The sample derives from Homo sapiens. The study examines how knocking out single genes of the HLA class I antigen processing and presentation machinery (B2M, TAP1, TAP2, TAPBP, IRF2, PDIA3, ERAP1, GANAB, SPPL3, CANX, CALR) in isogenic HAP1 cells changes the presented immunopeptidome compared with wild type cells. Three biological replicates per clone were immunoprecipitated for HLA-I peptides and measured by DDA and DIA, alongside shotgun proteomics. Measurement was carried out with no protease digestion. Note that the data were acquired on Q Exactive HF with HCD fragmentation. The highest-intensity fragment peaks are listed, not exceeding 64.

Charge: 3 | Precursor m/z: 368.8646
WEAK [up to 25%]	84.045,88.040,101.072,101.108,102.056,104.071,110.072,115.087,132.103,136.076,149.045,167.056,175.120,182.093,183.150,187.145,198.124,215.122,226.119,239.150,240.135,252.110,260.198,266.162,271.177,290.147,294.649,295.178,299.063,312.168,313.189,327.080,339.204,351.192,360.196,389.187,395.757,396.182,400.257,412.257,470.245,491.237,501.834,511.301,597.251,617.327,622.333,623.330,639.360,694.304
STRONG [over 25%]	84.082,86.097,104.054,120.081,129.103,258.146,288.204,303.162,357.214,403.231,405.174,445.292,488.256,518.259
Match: KEVMVDDRL - firm
Modifications: none
Calculated mass: 1103.5645 Da
Error: +6.8 ppm
Share of listed intensity explained: 52%
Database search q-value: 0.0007
Protein match: Ras-related protein Rab-7a (RAB7A, P51149)
Location: 48-56
Taxon: Homo sapiens
Order taken from the database: K1-E2
Ion assignments: 84.045 imm(E-H2O) | 84.082 imm(K-NH3) | 86.097 imm(L/I) | 88.040 imm(D) | 101.108 a1 | 102.056 imm(E) | 104.054 imm(M) | 132.103 y1 | 240.135 b2-H2O | 258.146 b2 | 271.177 y2-NH3 | 288.204 y2 | 339.204 b3-H2O | 357.214 b3 | 403.231 y3 | 470.245 b4-H2O | 488.256 b4 | 518.259 y4 | 617.327 y5